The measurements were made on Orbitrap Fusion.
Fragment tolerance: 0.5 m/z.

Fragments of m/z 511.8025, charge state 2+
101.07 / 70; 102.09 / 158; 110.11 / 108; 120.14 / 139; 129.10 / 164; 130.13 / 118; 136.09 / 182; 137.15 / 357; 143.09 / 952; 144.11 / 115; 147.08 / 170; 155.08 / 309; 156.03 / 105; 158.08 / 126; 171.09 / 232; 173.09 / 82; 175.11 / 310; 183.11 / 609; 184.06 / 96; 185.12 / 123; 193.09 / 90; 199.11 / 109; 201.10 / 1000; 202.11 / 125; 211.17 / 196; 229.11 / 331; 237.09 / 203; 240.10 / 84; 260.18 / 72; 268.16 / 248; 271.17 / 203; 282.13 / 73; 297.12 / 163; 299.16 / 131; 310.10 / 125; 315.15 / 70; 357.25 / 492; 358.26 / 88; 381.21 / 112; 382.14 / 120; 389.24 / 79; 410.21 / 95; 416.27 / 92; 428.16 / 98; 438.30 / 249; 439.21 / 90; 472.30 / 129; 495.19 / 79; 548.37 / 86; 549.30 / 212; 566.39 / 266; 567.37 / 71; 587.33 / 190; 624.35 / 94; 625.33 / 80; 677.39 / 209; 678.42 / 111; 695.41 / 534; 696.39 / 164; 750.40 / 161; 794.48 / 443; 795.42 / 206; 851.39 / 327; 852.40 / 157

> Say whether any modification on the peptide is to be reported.
Yes, it carries a heavy SILAC label on K9.

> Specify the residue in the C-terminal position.
Lysine, K.

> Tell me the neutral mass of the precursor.
M = (m/z − 1.00728) × 2 = 1021.590 Da.

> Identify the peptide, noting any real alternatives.
EVVEQGLLK(+8.01)
Chance of being right: 99%

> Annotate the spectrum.
- 102.09: a1
- 137.15: y1-H2O
- 155.08: y1
- 201.10: a2
- 211.17: b2-H2O
- 229.11: b2
- 268.16: y2
- 310.10: b3-H2O
- 381.21: y3
- 438.30: y4
- 549.30: y5-NH3
- 566.39: y5
- 624.35: b6-H2O
- 677.39: y6-H2O
- 695.41: y6
- 696.39: y6 iso1
- 794.48: y7
- 795.42: y7 iso1